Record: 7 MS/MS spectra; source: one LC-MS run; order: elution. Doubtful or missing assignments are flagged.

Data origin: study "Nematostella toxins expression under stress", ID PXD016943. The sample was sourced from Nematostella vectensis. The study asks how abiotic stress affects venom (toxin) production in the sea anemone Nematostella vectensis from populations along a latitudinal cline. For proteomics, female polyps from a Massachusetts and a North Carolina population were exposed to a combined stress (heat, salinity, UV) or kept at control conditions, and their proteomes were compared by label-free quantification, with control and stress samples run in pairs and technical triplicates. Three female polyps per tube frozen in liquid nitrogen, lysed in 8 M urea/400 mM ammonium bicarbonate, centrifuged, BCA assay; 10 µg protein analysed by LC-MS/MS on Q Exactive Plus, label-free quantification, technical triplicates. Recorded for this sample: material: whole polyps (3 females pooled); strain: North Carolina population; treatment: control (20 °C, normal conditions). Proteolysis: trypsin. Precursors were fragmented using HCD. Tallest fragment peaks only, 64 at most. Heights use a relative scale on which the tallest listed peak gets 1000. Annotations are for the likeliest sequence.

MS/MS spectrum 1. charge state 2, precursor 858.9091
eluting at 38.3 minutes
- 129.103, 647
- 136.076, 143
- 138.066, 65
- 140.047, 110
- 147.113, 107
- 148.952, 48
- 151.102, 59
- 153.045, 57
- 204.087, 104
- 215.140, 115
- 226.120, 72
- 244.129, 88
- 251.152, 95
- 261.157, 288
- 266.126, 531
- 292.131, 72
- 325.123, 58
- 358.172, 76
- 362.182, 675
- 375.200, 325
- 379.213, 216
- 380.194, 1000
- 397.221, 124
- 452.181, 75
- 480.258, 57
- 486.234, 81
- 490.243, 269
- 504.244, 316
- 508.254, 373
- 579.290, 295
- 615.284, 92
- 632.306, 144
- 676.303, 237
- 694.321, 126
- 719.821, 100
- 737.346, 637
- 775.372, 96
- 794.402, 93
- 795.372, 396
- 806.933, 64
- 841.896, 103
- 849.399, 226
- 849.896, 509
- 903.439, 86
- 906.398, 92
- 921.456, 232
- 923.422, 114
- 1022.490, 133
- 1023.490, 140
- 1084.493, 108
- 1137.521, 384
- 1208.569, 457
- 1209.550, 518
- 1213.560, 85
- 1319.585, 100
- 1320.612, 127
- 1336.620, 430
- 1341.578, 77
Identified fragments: 147.113 (y1); 261.157 (y2); 375.200 (y3); 504.244 (y4); 632.306 (y5); 795.372 (y6); 923.422 (y7); 1022.490 (y8); 1137.521 (y9); 1208.569 (y10); 1336.620 (y11); 737.346 (y12^2); 380.194 (b3); 508.254 (b4); 579.290 (b5); 694.321 (b6); 921.456 (b8); 1084.493 (b9); 129.103 (y1-18); 244.129 (y2-17); 358.172 (y3-17); 486.234 (y4-18); 615.284 (y5-17); 906.398 (y7-17); 1319.585 (y11-17); 362.182 (b3-18); 490.243 (b4-18); 676.303 (b6-18); 775.372 (b7-18); 903.439 (b8-18); 719.821 (b12-17^2); 215.140 (a2); 480.258 (a4); 849.399 (precursor-18^2); 849.896 (precursor-17^2); 251.152 (int. LH); 266.126 (int. HQ); 292.131 (int. QY); 379.213 (int. LHQ); 136.076 (immonium Y); 1023.490 (y8 M+1)
Proposed peptide: ELHQADVQYQENNK at M+1 (confidence 99%)
Organism: Nematostella vectensis; Precursor neutral mass: 1715.804 Da (M+1 peak)

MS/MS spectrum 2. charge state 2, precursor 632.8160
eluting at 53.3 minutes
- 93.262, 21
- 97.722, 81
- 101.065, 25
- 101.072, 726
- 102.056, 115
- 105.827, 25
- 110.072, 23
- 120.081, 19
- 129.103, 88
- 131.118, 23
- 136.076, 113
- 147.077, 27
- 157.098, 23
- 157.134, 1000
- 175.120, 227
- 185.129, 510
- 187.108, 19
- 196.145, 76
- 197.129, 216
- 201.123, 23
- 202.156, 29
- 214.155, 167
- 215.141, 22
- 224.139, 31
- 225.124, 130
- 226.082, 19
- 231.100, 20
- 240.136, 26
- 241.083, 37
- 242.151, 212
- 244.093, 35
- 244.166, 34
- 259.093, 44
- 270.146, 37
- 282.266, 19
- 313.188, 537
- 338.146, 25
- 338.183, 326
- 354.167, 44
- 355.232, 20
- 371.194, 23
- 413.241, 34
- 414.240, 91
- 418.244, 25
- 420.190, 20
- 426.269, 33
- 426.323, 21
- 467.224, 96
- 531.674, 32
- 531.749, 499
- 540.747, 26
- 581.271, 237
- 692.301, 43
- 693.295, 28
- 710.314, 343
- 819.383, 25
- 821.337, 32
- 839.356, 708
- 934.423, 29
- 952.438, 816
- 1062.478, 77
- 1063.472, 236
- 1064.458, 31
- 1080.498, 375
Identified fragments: 175.120 (y1); 338.183 (y2); 467.224 (y3); 581.271 (y4); 710.314 (y5); 839.356 (y6); 952.438 (y7); 1080.498 (y8); 540.747 (y8^2); 185.129 (b2); 313.188 (b3); 426.269 (b4); 692.301 (y5-18); 821.337 (y6-18); 934.423 (y7-18); 1062.478 (y8-18); 1063.472 (y8-17); 531.749 (y8-18^2); 157.134 (a2); 214.155 (int. IQ-28); 226.082 (int. EN-18); 231.100 (int. EE-28); 241.083 (int. EE-18); 242.151 (int. IQ); 244.093 (int. EN); 259.093 (int. EE); 355.232 (int. IQL); 371.194 (int. QLE); 101.072 (immonium Q); 102.056 (immonium E); 136.076 (immonium Y)
Proposed peptide: AIQLEENEYR (confidence 99%)
Organism: Nematostella vectensis; Precursor neutral mass: 1263.617 Da

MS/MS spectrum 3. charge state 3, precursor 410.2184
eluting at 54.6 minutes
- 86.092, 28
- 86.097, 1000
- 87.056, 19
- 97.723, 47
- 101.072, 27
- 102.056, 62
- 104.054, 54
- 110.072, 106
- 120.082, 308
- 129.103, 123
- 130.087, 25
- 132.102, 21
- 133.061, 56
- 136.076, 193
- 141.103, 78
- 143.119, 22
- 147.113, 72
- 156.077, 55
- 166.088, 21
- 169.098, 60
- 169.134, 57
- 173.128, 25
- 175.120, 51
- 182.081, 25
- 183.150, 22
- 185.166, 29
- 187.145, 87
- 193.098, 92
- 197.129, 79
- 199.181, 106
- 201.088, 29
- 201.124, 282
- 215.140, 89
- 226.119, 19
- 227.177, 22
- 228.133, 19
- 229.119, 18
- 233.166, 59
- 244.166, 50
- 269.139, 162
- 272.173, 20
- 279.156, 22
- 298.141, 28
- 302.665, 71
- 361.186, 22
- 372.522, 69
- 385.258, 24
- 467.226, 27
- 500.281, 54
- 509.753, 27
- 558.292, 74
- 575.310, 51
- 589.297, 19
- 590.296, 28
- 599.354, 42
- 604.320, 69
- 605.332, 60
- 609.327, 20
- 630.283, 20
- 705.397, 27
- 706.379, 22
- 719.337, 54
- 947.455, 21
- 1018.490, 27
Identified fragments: 147.113 (y1); 604.320 (y4); 302.665 (y4^2); 719.337 (y5); 947.455 (y7); 1018.490 (y8); 509.753 (y8^2); 372.522 (y9^3); 129.103 (y1-18); 130.087 (y1-17); 183.150 (a2); 298.141 (int. PAE); 86.097 (immonium L/I); 102.056 (immonium E)
Proposed peptide: LPAEVDWRDK (confidence 65%)
Precursor neutral mass: 1227.633 Da

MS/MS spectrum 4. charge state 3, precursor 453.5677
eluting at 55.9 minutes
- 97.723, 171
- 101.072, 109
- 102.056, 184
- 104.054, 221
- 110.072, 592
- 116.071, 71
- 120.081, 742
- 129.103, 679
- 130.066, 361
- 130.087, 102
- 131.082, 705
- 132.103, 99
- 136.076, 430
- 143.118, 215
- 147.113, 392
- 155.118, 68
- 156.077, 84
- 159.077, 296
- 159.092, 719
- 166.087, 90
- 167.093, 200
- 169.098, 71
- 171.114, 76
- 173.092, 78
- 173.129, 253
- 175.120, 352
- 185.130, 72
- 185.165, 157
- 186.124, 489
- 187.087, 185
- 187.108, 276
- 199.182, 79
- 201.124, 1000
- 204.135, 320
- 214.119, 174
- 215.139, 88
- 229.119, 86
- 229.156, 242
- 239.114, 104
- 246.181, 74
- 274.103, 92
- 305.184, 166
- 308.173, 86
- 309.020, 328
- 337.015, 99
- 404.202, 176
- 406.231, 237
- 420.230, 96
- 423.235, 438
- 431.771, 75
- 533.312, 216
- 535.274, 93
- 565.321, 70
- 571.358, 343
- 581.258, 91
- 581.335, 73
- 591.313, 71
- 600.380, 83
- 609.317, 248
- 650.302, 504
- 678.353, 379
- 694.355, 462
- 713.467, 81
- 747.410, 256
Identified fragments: 147.113 (y1); 204.135 (y2); 305.184 (y3); 406.231 (y4); 535.274 (y5); 650.302 (y6); 239.114 (b2); 423.235 (b4); 609.317 (b5); 129.103 (y1-18); 130.087 (y1-17); 186.124 (y2-18); 187.108 (y2-17); 102.056 (immonium E); 110.072 (immonium H); 159.092 (immonium W)
Proposed peptide: HTLAWVDETTGK at M+1 (confidence 99%)
Organism: Nematostella vectensis; Precursor neutral mass: 1357.681 Da (M+1 peak)

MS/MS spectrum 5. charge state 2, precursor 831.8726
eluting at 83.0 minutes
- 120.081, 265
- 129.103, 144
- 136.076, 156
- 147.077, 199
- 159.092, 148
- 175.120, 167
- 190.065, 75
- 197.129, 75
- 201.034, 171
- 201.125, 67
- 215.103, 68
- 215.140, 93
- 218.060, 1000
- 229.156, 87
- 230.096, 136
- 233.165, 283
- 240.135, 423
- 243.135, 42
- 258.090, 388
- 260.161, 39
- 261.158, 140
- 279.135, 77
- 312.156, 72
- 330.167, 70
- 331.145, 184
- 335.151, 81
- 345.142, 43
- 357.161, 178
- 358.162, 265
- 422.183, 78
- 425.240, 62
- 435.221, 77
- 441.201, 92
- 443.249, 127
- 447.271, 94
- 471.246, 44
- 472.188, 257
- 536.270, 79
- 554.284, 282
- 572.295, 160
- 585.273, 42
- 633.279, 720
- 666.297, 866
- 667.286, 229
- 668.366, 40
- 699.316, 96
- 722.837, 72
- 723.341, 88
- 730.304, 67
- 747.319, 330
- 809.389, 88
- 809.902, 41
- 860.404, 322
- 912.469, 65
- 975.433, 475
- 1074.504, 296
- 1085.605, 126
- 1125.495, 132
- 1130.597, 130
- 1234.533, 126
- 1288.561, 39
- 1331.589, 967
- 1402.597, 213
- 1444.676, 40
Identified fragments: 175.120 (y1); 335.151 (y2); 422.183 (y3); 633.279 (y5); 747.319 (y6); 860.404 (y7); 975.433 (y8); 1074.504 (y9); 1234.533 (y10); 1331.589 (y11); 666.297 (y11^2); 1444.676 (y12); 722.837 (y12^2); 218.060 (b2); 331.145 (b3); 190.065 (a2); 215.103 (int. VD); 230.096 (int. PC(+57.02)-28); 258.090 (int. PC(+57.02)); 357.161 (int. PC(+57.02)V); 472.188 (int. PC(+57.02)VD); 585.273 (int. PC(+57.02)VDL); 699.316 (int. PC(+57.02)VDLN); 723.341 (y12^2 M+1)
Proposed peptide: GC(+57.02)LPC(+57.02)VDLNPNSC(+57.02)R at M+1 (confidence 99%)
Organism: Nematostella vectensis; Precursor neutral mass: 1661.731 Da (M+1 peak)

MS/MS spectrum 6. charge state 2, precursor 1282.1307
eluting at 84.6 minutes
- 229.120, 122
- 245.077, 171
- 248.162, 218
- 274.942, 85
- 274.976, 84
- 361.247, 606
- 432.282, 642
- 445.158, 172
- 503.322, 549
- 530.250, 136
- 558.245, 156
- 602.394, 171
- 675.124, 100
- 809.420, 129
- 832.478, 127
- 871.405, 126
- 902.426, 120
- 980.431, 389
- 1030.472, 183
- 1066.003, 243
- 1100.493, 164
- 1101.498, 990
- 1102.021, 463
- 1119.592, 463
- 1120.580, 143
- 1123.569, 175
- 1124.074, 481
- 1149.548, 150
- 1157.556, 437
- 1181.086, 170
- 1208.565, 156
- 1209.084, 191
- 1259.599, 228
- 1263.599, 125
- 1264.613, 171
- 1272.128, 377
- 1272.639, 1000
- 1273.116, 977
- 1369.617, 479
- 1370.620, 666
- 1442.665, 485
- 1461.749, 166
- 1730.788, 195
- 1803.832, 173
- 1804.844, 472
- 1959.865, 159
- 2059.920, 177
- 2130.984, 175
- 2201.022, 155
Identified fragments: 248.162 (y2); 361.247 (y3); 432.282 (y4); 503.322 (y5); 602.394 (y6); 832.478 (y8); 1119.592 (y11); 1461.749 (y14); 1123.569 (y21^2); 1181.086 (y22^2); 445.158 (b4); 558.245 (b5); 871.405 (b8); 1100.493 (b10); 1442.665 (b13); 1959.865 (b18); 980.431 (b18^2); 2201.022 (b21); 1157.556 (b22^2); 530.250 (a5); 1272.128 (precursor-18^2); 229.120 (int. EV); 245.077 (int. ED); 1101.498 (b10 M+1); 1124.074 (y21^2 M+1); 1272.639 (precursor-18^2 M+1)
Proposed peptide: AEDELKNANDRADSAETEVAALTK at M+2 (confidence 99%)
Organism: Nematostella vectensis; Precursor neutral mass: 2562.247 Da (M+2 peak)

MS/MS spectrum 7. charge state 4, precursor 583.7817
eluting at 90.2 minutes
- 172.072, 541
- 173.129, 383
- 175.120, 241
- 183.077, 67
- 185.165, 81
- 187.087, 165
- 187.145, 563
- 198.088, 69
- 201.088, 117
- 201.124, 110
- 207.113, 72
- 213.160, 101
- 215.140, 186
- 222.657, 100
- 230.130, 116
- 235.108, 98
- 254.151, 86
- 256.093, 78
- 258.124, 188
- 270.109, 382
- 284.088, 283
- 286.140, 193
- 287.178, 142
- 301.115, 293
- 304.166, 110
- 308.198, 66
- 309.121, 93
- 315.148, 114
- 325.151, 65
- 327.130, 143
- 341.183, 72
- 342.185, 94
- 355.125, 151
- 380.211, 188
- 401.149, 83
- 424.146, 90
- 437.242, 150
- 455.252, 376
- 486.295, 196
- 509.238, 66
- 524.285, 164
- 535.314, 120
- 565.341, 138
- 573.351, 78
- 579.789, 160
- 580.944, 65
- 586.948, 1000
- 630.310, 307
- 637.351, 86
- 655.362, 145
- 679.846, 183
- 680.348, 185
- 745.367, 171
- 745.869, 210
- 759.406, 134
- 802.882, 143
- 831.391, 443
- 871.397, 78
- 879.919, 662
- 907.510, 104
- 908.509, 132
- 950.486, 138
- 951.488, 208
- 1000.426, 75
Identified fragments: 175.120 (y1); 222.657 (y3^2); 573.351 (y4); 287.178 (y4^2); 230.130 (y5^3); 380.211 (y6^2); 579.789 (y9^2); 630.310 (y10^2); 679.846 (y11^2); 745.367 (y12^2); 802.882 (y13^2); 831.391 (y14^2); 879.919 (y15^2); 586.948 (y15^3); 172.072 (b2); 301.115 (b3); 871.397 (y15-17^2); 284.088 (b3-17); 355.125 (b4-17); 173.129 (int. SL-28); 183.077 (int. EA-18); 201.088 (int. EA); 201.124 (int. SL); 270.109 (int. PGD); 401.149 (int. PGDM); 680.348 (y11^2 M+1); 745.869 (y12^2 M+1)
Proposed peptide: GNEASLPGDMVTHFDADEIRR at M+2 (confidence 99%)
Organism: Nematostella vectensis; Precursor neutral mass: 2331.098 Da (M+2 peak)